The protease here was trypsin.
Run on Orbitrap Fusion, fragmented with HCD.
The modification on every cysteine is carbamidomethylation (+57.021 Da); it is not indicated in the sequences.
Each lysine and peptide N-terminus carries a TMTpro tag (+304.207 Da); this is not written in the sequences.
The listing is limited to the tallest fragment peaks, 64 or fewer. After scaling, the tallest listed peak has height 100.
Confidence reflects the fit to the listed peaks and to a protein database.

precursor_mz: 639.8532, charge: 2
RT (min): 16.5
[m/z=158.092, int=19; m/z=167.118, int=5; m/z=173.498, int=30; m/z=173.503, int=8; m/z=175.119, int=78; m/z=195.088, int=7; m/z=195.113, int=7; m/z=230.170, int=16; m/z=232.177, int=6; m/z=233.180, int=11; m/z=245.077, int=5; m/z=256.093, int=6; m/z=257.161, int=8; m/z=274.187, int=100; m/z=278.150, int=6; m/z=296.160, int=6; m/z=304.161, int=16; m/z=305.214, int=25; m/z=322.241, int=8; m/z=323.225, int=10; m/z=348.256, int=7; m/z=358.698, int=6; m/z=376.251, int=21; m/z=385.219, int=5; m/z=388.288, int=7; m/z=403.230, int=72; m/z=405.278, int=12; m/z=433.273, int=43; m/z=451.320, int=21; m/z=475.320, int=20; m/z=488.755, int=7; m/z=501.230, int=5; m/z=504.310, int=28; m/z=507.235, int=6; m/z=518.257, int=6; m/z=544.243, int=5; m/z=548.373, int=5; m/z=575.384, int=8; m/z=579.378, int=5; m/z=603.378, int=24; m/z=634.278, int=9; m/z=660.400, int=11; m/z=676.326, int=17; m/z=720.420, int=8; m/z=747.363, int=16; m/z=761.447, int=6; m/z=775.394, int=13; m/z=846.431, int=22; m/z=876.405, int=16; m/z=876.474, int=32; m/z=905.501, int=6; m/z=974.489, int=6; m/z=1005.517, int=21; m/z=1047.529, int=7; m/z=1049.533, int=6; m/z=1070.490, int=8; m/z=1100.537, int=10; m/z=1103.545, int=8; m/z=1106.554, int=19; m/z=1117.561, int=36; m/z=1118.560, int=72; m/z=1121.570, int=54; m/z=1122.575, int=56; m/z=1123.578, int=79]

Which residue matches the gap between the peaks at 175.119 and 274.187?
gap=99.068; residue=valine (V); residue mass=99.068

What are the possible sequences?
AAGRTDEVR
Assignment confidence: fairly confident
Alternative assignments: none

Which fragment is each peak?
- y1-NH3, 158.092
- y1, 175.119
- y2-NH3, 257.161
- y2, 274.187
- whole tag, 305.214
- a1, 348.256
- b1, 376.251
- y3-H2O, 385.219
- y3, 403.230
- y4-NH3, 501.230
- b3, 504.310
- y4, 518.257

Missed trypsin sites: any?
The sequence shows 1: after R4.

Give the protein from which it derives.
Rabenosyn, RAB effector (Rbsn, D3ZL11), residues 474 to 482.

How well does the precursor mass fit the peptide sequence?
The m/z calculates to 639.8579, so the error is -7.3 ppm.

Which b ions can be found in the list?
b1 and b3.